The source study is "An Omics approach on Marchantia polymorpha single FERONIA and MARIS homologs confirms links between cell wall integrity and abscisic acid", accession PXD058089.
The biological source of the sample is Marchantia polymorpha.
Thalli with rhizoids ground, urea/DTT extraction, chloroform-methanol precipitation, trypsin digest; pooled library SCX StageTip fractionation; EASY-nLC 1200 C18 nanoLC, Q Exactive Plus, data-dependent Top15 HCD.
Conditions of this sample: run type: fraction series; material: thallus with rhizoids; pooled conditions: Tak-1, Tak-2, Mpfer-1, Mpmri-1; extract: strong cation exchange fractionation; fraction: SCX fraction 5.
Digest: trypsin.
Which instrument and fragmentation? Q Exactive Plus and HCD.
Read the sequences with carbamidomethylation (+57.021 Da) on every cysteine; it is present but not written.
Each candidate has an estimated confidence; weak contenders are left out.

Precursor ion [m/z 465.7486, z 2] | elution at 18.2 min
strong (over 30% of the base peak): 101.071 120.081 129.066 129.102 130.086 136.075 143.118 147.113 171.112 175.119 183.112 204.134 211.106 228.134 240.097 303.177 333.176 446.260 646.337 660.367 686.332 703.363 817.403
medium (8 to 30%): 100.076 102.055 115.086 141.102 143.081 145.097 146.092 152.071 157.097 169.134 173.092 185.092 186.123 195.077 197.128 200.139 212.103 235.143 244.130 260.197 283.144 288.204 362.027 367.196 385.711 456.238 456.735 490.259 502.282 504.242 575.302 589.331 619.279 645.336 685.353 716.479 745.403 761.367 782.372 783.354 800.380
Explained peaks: 101.071 (immonium Q), 102.055 (immonium E), 129.102 (y1-H2O+), 130.086 (y1-NH3+), 147.113 (y1+), 200.139 (a2+), 211.106 (b2-NH3+), 228.134 (b2+), 333.176 (y3+), 446.260 (y4+), 575.302 (y5+), 685.353 (y6-H2O+), 686.332 (y6-NH3+), 703.363 (y6+), 800.380 (y7-NH3+), 817.403 (y7+)
Best match: LNQEIGEK, near certain, 98%
Modified residues: none
Explained intensity: 37%
Backbone bonds with an ion: 6 of 7
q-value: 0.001
Taxon: Marchantia polymorpha
Neutral mass: 929.483 Da
Stretches of unproven order: G6-E7